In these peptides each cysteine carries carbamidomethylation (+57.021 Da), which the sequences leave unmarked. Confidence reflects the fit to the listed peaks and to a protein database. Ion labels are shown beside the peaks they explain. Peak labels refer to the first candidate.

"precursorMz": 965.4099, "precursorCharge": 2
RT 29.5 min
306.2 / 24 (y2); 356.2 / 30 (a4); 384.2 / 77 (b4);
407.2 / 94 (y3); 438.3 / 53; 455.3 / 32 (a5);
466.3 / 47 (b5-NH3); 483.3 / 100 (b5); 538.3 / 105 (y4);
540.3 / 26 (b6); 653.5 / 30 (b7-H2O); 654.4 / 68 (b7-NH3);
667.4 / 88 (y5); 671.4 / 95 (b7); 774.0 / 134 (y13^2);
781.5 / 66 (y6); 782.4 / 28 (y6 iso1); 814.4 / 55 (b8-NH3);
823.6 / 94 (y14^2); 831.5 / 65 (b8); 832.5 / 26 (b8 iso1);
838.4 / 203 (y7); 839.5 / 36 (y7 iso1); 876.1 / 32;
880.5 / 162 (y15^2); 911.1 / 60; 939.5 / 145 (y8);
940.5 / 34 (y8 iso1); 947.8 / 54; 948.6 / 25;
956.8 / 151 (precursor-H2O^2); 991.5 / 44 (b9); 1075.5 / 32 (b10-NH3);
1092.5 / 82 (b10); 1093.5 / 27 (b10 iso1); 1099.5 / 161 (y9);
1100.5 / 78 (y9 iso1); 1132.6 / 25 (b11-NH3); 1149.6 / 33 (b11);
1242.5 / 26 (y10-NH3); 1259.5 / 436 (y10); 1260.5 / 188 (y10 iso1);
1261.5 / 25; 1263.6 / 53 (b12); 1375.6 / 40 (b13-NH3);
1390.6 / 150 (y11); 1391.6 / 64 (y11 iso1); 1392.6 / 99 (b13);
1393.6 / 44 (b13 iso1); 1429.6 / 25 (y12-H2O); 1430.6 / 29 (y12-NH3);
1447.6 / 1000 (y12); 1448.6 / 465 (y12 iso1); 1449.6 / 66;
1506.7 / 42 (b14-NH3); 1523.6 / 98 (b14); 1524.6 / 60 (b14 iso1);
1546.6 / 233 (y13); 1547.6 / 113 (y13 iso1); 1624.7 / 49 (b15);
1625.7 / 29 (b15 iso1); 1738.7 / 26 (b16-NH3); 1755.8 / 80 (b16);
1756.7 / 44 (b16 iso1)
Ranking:
1) GINVVGMCCTGNEMTMR - 99%
Modifications: only the fixed ones; Molecular formula: C74H128N24O26S5; Precursor mass error: +0.9 ppm; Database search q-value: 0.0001; Residues the ladder does not order: G1-I2

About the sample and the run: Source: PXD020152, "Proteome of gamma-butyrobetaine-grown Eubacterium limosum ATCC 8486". Organism of origin: Eubacterium limosum. Experimental condition: strain: ATCC 8486; genome: CP019962.1; material: cells; treatment: gamma-butyrobetaine as growth substrate; dose: 50 mM; medium: defined anaerobic low salt medium. Enzyme: trypsin. Spectrometer: Orbitrap Fusion. Fragment tolerance: 0.5 m/z.